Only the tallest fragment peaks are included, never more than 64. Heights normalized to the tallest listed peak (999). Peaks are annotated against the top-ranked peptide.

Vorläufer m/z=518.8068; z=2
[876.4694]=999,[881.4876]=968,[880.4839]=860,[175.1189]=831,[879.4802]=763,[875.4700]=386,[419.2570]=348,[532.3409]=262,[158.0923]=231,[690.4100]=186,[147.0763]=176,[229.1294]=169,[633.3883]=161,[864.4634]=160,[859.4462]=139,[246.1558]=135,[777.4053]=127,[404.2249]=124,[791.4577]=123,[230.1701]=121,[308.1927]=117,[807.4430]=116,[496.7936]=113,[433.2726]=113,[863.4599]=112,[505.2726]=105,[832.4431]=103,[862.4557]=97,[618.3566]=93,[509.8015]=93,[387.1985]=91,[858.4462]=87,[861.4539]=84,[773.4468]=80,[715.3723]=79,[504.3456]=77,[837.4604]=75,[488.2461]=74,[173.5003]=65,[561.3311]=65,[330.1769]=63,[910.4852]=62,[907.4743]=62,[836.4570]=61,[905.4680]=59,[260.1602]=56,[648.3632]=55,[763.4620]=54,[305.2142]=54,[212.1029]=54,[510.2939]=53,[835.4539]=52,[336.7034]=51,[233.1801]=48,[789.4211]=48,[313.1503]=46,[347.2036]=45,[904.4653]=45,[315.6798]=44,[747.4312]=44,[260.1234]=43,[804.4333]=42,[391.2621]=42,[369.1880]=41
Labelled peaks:
* 175.1189 = y(1)
* 246.1558 = y(2)
* 347.2036 = y(3)
* 404.2249 = y(4)
* 505.2726 = y(5)
* 618.3566 = y(6)
* 419.2570 = b(1)
* 532.3409 = b(2)
* 633.3883 = b(3)
* 690.4100 = b(4)
* 791.4577 = b(5)
* 158.0923 = y(1)-NH3
* 229.1294 = y(2)-NH3
* 330.1769 = y(3)-NH3
* 387.1985 = y(4)-NH3
* 488.2461 = y(5)-NH3
* 773.4468 = b(5)-H2O
* 391.2621 = a(1)
* 504.3456 = a(2)
* 763.4620 = a(5)
* 509.8015 = prec-H2O^2
* 510.2939 = prec-NH3^2
* 260.1234 = internal TGT
* 305.2142 = cleaved tag
What it could be:
#1 (tmtpro)-NLTGTAR: 99%
Modified residues: a TMTpro tag on the N-terminus
Elemental formula: C37[13C]7H78N12[15N]2O14
Theoretical neutral mass: 1035.5997 Da
Precursor mass error: -0.7 ppm
Backbone bonds with an ion: 6 of 6
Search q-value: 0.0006
Measured neutral mass: 1035.599 Da
Order taken from the database: none

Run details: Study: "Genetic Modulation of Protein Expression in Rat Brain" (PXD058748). The sample is from Rattus norvegicus. Recorded for this sample: material: whole brain. Enzyme used for proteolysis: trypsin. Instrument: Orbitrap Fusion, HCD.